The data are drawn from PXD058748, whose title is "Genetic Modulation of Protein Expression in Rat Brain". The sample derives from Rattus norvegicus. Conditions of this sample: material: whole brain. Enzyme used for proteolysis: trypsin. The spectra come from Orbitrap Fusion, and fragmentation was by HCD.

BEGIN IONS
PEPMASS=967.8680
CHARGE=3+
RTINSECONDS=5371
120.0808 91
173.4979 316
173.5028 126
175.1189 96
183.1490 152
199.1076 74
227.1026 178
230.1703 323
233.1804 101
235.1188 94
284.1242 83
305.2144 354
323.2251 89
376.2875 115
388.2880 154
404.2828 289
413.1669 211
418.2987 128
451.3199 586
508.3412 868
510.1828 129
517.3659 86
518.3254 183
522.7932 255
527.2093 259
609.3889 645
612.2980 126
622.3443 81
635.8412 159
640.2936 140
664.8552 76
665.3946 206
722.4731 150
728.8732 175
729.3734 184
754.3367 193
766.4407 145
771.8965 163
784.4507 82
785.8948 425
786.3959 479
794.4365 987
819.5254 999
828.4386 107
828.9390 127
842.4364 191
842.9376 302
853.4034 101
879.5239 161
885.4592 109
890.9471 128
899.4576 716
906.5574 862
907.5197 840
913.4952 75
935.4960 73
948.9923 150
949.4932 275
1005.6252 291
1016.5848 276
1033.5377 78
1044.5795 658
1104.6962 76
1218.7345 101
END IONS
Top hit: (+304.21)-VNFEIHPEGENINVVSPLTGK(+304.21) - 0.99
Theoretical neutral mass: 2900.5893 Da
Precursor mass error: -2.5 ppm
Bond coverage: 18 of 20
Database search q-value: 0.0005
Precursor neutral mass: 2900.582 Da
Residues whose order the peaks leave open: P7-E8, G9-E10
Peak assignments:
ion	m/z
immonium F	120.0808
internal PE-CO	199.1076
internal PE	227.1026
internal HP	235.1188
internal PEG	284.1242
tag ion	305.2144
a1	376.2875
b1	404.2828
internal PEGE	413.1669
y1	451.3199
y2	508.3412
b2	518.3254
b6²⁺	522.7932
internal PEGEN	527.2093
y3	609.3889
b8²⁺	635.8412
internal PEGENI	640.2936
b3	665.3946
y4	722.4731
b10²⁺	728.8732
b10²⁺ M+1	729.3734
a4	766.4407
b11²⁺	785.8948
b11²⁺ M+1	786.3959
b4	794.4365
y5	819.5254
b12²⁺	842.4364
b12²⁺ M+1	842.9376
a5	879.5239
b13-NH3²⁺	890.9471
b13²⁺	899.4576
y6	906.5574
b5	907.5197
b14²⁺	948.9923
b14²⁺ M+1	949.4932
y7	1005.6252
a6	1016.5848
b16-NH3²⁺	1033.5377
b6	1044.5795
y8	1104.6962
y9	1218.7345